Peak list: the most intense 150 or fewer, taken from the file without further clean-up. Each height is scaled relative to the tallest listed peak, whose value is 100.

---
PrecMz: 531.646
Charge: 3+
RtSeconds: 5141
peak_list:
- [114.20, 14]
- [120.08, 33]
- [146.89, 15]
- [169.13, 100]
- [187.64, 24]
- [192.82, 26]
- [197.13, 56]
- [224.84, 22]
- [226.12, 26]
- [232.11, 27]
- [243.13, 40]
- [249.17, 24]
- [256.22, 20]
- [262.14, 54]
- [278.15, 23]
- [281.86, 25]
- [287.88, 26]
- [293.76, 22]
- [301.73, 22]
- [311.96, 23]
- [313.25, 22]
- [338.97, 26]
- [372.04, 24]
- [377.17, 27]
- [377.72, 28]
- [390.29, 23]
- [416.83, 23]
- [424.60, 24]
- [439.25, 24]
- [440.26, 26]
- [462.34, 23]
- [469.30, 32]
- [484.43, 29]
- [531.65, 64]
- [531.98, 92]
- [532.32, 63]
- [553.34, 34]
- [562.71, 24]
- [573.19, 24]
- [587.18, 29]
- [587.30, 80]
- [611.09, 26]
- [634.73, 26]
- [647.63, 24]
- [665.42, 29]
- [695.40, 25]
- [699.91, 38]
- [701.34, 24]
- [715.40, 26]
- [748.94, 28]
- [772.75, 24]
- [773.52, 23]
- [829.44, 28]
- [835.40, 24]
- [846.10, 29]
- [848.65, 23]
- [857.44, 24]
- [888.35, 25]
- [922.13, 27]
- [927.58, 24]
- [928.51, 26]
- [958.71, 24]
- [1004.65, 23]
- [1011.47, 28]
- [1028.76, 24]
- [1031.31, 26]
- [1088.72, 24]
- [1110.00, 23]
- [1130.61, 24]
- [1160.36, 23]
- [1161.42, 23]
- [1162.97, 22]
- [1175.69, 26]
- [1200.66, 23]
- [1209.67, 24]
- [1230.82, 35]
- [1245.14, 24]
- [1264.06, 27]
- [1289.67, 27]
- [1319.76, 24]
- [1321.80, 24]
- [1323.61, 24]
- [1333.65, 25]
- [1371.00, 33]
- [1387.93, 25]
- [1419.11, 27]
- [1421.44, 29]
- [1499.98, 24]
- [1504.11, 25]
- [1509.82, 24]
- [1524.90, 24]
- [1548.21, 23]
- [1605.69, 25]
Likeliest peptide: PVIEIIVNKPLDDK
Chance of being right: 0.99
Formula: C73H125N17O22 | Taxon: Chlamydomonas reinhardtii
Peak identities: 262.14 [y2+] | 377.17 [y3+] | 587.30 [y5+] | 715.40 [y6+] | 829.44 [y7+] | 928.51 [y8+] | 197.13 [b2+] | 439.25 [b4+] | 665.42 [b6+] | 169.13 [a2+] | 531.65 [prec+++] | 531.98 [prec+++ isotope] | 532.32 [prec+++ 2nd isotope]

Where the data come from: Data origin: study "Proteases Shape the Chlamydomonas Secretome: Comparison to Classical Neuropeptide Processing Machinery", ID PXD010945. Sampled organism(s): Chlamydomonas reinhardtii. Sample conditions: material: soluble secretome of mating gametes; extract: SDS-PAGE gel slice, tryptic digest. Peptides were produced with trypsin as the protease. Data were collected on Orbitrap Fusion.